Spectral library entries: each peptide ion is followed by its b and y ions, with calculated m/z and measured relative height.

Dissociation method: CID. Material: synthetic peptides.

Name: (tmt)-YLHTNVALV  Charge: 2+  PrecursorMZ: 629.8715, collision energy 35
#1 231.170, 1 y2
#2 372.716, 1 b4²⁺
#3 429.737, 18 b5²⁺
#4 479.271, 62 b6²⁺
#5 506.318, 15 b2
#6 514.790, 44 b7²⁺
#7 515.319, 71 y5
#8 571.332, 100 b8²⁺
#9 643.377, 5 b3
#10 744.424, 3 b4
#11 858.467, 2 b5
#12 957.536, 2 b6
#13 1028.573, 2 b7

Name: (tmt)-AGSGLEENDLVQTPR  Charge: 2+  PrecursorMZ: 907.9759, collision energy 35
#1 272.172, 2 y2
#2 301.207, 6 b1
#3 358.229, 4 b2
#4 373.219, 4 y3
#5 445.261, 6 b3
#6 501.278, 6 y4
#7 502.282, 12 b4
#8 600.346, 7 y5
#9 615.366, 17 b5
#10 713.430, 100 y6
#11 744.409, 28 b6
#12 828.457, 7 y7
#13 873.452, 20 b7
#14 942.500, 17 y8
#15 987.494, 8 b8
#16 1071.543, 21 y9
#17 1102.521, 95 b9
#18 1200.585, 13 y10
#19 1215.605, 17 b10
#20 1313.670, 5 y11
#21 1314.674, 21 b11
#22 1370.691, 9 y12
#23 1442.732, 11 b12
#24 1457.723, 5 y13
#25 1514.745, 15 y14
#26 1543.780, 4 b13
#27 1640.833, 4 b14

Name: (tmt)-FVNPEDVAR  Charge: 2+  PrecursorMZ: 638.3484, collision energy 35
#1 230.629, 17 y4²⁺
#2 246.156, 2 y2
#3 343.677, 2 y6²⁺
#4 345.224, 75 y3
#5 377.239, 26 b1
#6 400.698, 2 y7²⁺
#7 460.251, 25 y4
#8 476.307, 23 b2
#9 589.294, 4 y5
#10 590.350, 49 b3
#11 686.347, 23 y6
#12 687.403, 7 b4
#13 800.390, 23 y7
#14 816.445, 25 b5
#15 899.458, 31 y8
#16 931.472, 100 b6
#17 1030.541, 14 b7
#18 1101.578, 17 b8

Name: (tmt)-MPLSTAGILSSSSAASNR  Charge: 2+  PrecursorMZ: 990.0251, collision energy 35
#1 361.211, 41 b1
#2 376.194, 2 y3
#3 447.231, 2 y4
#4 458.263, 3 b2
#5 518.268, 3 y5
#6 571.348, 11 b3
#7 605.300, 5 y6
#8 658.380, 12 b4
#9 692.332, 8 y7
#10 759.427, 11 b5
#11 761.397, 2 y16²⁺
#12 779.364, 13 y8
#13 809.923, 7 y17²⁺
#14 830.464, 16 b6
#15 866.396, 33 y9
#16 887.486, 25 b7
#17 979.480, 23 y10
#18 1000.570, 16 b8
#19 1092.564, 9 y11
#20 1113.654, 18 b9
#21 1149.586, 41 y12
#22 1200.686, 6 b10
#23 1220.623, 25 y13
#24 1287.718, 2 b11
#25 1321.671, 20 y14
#26 1374.750, 1 b12
#27 1408.703, 19 y15
#28 1461.782, 2 b13
#29 1521.787, 4 y16
#30 1532.819, 3 b14
#31 1603.856, 4 b15
#32 1618.839, 100 y17
#33 1690.888, 1 b16
#34 1804.931, 4 b17

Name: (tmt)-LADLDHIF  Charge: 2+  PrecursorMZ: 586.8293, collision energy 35
#1 279.170, 2 y2
#2 416.229, 2 y3
#3 447.748, 100 b6²⁺
#4 504.290, 45 b7²⁺
#5 529.318, 11 b3
#6 642.402, 1 b4
#7 644.340, 3 y5
#8 757.429, 23 b5
#9 759.367, 2 y6
#10 894.488, 10 b6

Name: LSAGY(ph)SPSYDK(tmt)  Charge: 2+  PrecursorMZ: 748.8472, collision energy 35
#1 329.182, 2 b4
#2 376.276, 23 y1
#3 419.729, 3 y5²⁺
#4 463.245, 6 y6²⁺
#5 491.303, 28 y2
#6 572.212, 32 b5
#7 584.760, 1 y7²⁺
#8 613.271, 16 y8²⁺
#9 648.789, 83 y9²⁺
#10 654.366, 15 y3
#11 659.244, 20 b6
#12 692.305, 10 y10²⁺
#13 741.398, 19 y4
#14 838.451, 100 y5
#15 843.328, 3 b8
#16 925.483, 70 y6
#17 1006.392, 6 b9
#18 1121.419, 8 b10
#19 1168.512, 8 y7
#20 1225.534, 8 y8
#21 1296.571, 2 y9

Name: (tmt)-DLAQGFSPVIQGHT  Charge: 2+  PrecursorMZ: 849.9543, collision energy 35
#1 257.124, 4 y2
#2 314.146, 8 y3
#3 345.197, 12 b1
#4 442.204, 10 y4
#5 458.281, 8 b2
#6 529.318, 19 b3
#7 555.289, 23 y5
#8 654.357, 3 y6
#9 657.377, 32 b4
#10 714.398, 22 b5
#11 751.410, 31 y7
#12 790.425, 100 b13²⁺
#13 838.442, 14 y8
#14 861.467, 52 b6
#15 948.499, 77 b7
#16 985.510, 2 y9
#17 1042.532, 18 y10
#18 1045.552, 4 b8
#19 1144.620, 74 b9
#20 1170.590, 5 y11
#21 1241.627, 7 y12
#22 1257.704, 82 b10
#23 1354.711, 8 y13
#24 1385.763, 61 b11
#25 1442.784, 43 b12

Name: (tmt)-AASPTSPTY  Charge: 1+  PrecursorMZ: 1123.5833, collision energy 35
#1 372.244, 16 b2
#2 380.182, 8 y3
#3 459.276, 55 b3
#4 467.214, 3 y4
#5 556.329, 2 b4
#6 657.377, 31 b5
#7 665.314, 19 y6
#8 744.409, 100 b6
#9 752.346, 10 y7
#10 823.383, 5 y8
#11 841.462, 1 b7
#12 942.509, 36 b8

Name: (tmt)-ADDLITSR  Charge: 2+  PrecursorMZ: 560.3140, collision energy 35
#1 175.119, 5 y1
#2 262.151, 3 y2
#3 301.207, 3 b1
#4 363.199, 3 y3
#5 416.234, 30 b2
#6 476.283, 4 y4
#7 531.261, 100 b3
#8 589.367, 94 y5
#9 644.345, 19 b4
#10 704.394, 30 y6
#11 757.429, 29 b5
#12 819.421, 7 y7
#13 858.477, 10 b6
#14 945.509, 8 b7

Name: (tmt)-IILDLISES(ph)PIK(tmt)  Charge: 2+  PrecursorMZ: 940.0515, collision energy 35
#1 343.254, 15 b1
#2 376.276, 39 y1
#3 456.338, 19 b2
#4 485.246, 2 y6²⁺
#5 489.360, 11 y2
#6 541.788, 3 y7²⁺
#7 569.422, 16 b3
#8 586.413, 94 y3
#9 598.330, 5 y8²⁺
#10 655.844, 16 y9²⁺
#11 684.449, 71 b4
#12 712.386, 6 y10²⁺
#13 753.411, 12 y4
#14 768.928, 7 y11²⁺
#15 797.533, 37 b5
#16 882.453, 86 y5
#17 910.617, 68 b6
#18 969.486, 17 y6
#19 997.649, 19 b7
#20 1082.570, 7 y7
#21 1126.692, 16 b8
#22 1195.654, 100 y8
#23 1293.690, 2 b9
#24 1310.681, 5 y9
#25 1423.765, 7 y10
#26 1503.827, 10 b11
#27 1536.849, 5 y11

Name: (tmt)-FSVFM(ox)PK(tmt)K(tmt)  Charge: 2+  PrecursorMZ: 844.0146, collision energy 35
#1 376.276, 50 y1
#2 377.239, 28 b1
#3 464.271, 37 b2
#4 489.315, 10 y4²⁺
#5 562.849, 18 y5²⁺
#6 563.339, 67 b3
#7 612.383, 5 y6²⁺
#8 655.899, 48 y7²⁺
#9 710.407, 87 b4
#10 733.534, 40 y2
#11 830.586, 100 y3
#12 857.443, 73 b5
#13 954.496, 2 b6
#14 977.622, 38 y4
#15 1124.690, 67 y5
#16 1223.759, 15 y6
#17 1310.791, 48 y7
#18 1311.754, 30 b7